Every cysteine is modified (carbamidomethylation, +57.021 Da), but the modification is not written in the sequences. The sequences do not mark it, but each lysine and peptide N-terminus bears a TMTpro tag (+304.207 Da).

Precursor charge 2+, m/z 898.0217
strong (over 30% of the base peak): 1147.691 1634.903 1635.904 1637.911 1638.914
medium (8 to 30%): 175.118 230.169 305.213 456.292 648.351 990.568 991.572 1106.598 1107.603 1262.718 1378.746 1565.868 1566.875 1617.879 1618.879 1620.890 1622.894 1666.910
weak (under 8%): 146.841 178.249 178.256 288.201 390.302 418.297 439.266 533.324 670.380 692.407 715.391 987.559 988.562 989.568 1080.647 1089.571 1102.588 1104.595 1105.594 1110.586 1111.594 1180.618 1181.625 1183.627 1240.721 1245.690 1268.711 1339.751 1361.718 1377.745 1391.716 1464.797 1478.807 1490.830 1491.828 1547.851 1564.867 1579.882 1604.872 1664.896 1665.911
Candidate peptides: {"IDDKGMAPALR": "very high, 99%"}
Formula: C66[13C]14H137N17[15N]4O22S
Calculated mass: 1794.0319 Da
Precursor mass error: -1.7 ppm
Intensity explained: 27%
Backbone bonds with an ion: 8 of 10
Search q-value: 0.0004
Residues whose order the peaks leave open: G5-M6, P8-A9
Fragment assignments:
175.118: y1
288.201: y2
305.213: intact tag
390.302: a1
418.297: b1
439.266: y4-NH3
456.292: y4
533.324: b2
648.351: b3
670.380: b7 2+
692.407: internal KGMA
715.391: y7
1080.647: b4
1147.691: y8
1240.721: a6
1245.690: y9-NH3
1262.718: y9
1268.711: b6
1339.751: b7
1377.745: y10
1378.746: y10 isotope

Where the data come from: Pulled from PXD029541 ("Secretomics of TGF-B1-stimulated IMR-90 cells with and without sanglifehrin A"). The sample under study is from Homo sapiens. The study asks whether the natural product sanglifehrin A, which targets the collagen chaperone cyclophilin B, reduces collagen secretion by activated myofibroblasts. The secreted proteins of TGF-beta1-stimulated IMR-90 lung fibroblasts, with and without sanglifehrin A, were profiled by TMT-labelled quantitative proteomics. Each run holds a fraction of one multiplexed pool. Recorded for this sample: strain: IMR-90; material: lung fibroblast culture supernatant (secretome); method: TMT multiplexed, Orbitrap Fusion Lumos; extract: tryptic peptides. Protease for the digest: trypsin.